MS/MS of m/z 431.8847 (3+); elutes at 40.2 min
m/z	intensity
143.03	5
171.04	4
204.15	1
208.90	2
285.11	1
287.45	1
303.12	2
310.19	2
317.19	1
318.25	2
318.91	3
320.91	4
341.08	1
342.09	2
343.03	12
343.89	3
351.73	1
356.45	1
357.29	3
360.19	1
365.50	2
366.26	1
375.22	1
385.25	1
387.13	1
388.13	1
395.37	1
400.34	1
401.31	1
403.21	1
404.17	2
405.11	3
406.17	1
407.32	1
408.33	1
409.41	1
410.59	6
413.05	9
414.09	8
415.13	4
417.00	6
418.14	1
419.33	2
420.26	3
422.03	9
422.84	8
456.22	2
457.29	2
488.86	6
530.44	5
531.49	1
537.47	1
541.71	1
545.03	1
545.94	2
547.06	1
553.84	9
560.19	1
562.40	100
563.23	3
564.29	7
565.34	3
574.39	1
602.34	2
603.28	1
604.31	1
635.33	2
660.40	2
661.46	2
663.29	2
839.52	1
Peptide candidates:
- GLM(ox)HFQFNVGK - almost certain
Explained intensity: 54%
Backbone bonds with an ion: 8 of 10
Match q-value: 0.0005
Residues whose order the peaks leave open: V9-K11
Peak labels: {"a2": 143.03, "b2": 171.04, "y3": 303.12, "y10^3": 413.05, "y4": 417.00, "y4 M+1": 418.14, "y7^2": 420.26, "y8^2": 488.86, "y9-NH3^2": 553.84, "y9^2": 562.40, "y5": 564.29, "y5 M+1": 565.34, "b5": 602.34}

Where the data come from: Proteins were digested with trypsin. Spectra were recorded on LTQ Orbitrap Velos using CID fragmentation. Fragment tolerance: 0.5 m/z.